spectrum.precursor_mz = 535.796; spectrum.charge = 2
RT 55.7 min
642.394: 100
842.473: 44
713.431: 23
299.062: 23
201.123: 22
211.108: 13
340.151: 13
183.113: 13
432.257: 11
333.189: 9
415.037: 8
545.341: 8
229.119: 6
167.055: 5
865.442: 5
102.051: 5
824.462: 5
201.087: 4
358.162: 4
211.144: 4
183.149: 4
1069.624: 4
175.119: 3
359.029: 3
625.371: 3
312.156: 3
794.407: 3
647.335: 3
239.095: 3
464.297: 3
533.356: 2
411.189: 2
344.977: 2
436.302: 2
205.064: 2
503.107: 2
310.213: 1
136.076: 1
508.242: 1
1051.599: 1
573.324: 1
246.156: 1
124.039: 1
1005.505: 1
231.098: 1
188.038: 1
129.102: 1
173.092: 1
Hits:
#1 EVEAPLVSAR, probability 0.99
Mods: none
Formula: C46H79N13O16
Share of listed intensity explained: 74%
Order not fixed by the main ion series: E1-V2
Explained peaks:
- 175.12: y1
- 246.16: y2
- 333.19: y3
- 432.26: y4
- 545.34: y5
- 642.39: y6
- 713.43: y7
- 842.47: y8
- 229.12: b2
- 358.16: b3
- 625.37: y6-NH3
- 824.46: y8-H2O
- 211.11: b2-H2O
- 340.15: b3-H2O
- 411.19: b4-H2O
- 508.24: b5-H2O
- 201.12: a2
- 173.09: int EA-CO
- 183.15: int PL-CO
- 201.09: int EA
- 211.14: int PL
- 310.21: int PLV

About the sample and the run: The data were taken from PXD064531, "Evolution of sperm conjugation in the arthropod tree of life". Conditions of this sample: organism: Cuerna striata; material: spermatostyles (pooled from several males); extract: SDS-PAGE gel slice, in-gel tryptic digest; fraction: gel slice 3. Enzymatic digestion was performed using trypsin. The mass spectrometer used for acquisition was Orbitrap Fusion Lumos.